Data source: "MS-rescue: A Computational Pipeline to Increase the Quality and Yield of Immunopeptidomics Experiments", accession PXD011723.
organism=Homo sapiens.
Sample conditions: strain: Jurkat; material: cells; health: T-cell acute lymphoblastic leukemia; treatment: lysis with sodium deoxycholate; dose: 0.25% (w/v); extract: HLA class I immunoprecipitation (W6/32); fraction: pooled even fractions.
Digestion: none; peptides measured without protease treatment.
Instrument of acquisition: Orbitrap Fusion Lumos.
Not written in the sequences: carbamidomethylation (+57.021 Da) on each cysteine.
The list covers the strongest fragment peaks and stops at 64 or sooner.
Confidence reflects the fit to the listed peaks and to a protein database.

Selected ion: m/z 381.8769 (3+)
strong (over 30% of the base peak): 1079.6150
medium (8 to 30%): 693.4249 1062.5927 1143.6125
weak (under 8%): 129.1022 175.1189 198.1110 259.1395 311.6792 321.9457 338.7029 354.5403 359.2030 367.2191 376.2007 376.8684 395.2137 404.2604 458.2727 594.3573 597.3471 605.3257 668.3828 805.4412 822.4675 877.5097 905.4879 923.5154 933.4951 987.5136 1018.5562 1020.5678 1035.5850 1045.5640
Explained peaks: 175.1189 (y(1) +R), 987.5136 (y(8)), 395.2137 (b(3) +RTH), 198.1110 (b(3)^2), 311.6792 (b(5)^2 +AR), 259.1395 (y(2)-NH3), 359.2030 (y(3)-CH4SO), 458.2727 (y(4)-CH4SO), 822.4675 (y(7)-CH4SO), 923.5154 (y(8)-CH4SO), 605.3257 (b(5)-NH3), 367.2191 (a(3)), 376.2007 (parent-NH3^3), 1143.6125 (parent)
Leading candidate: RTHARVM[+15.9949]TR
Est. probability: 90%
Modified residues: oxidation on M7
Theoretical neutral mass: 1142.6091 Da
Mass error: -0.2 ppm
Matched intensity: 24%
Source protein: Protein transport protein Sec16A (SEC16A, O15027)
Taxon: Homo sapiens
Stretches of unproven order: T2-H3, A4-R5, V6-T8